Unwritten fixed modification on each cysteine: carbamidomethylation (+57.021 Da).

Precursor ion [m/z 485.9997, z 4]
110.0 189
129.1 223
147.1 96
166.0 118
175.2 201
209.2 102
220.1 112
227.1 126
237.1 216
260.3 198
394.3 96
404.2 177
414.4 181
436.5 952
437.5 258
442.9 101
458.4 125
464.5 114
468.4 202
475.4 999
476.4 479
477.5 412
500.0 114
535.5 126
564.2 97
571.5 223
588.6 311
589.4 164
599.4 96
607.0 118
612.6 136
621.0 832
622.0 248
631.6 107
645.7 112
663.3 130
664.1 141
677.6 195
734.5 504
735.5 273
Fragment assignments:
110.0 immonium H
175.2 y1
404.2 y3
436.5 y8++
458.4 y4-NH3
475.4 y4
500.0 b8++
535.5 b9++
564.2 b10++
571.5 y5-NH3 or a5
588.6 y5
599.4 b5
621.0 b11++
677.6 b12++
Putative IDs:
1. KM(+15.99)EGHYVHAGNIIATQR (0.99)
Modifications: oxidation on M2
Formula: C83H133N27O25S
Precursor error: +0.5 ppm
Intensity explained: 48%
Backbone bonds with an ion: 9 of 16
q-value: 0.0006
Observed mass: 1939.970 Da
Order taken from the database: K1-H5, Y6-H8, T15-Q16

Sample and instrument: Cleavage enzyme: trypsin. MS instrument: Orbitrap Eclipse. Fragment m/z values are accurate only to about 0.5.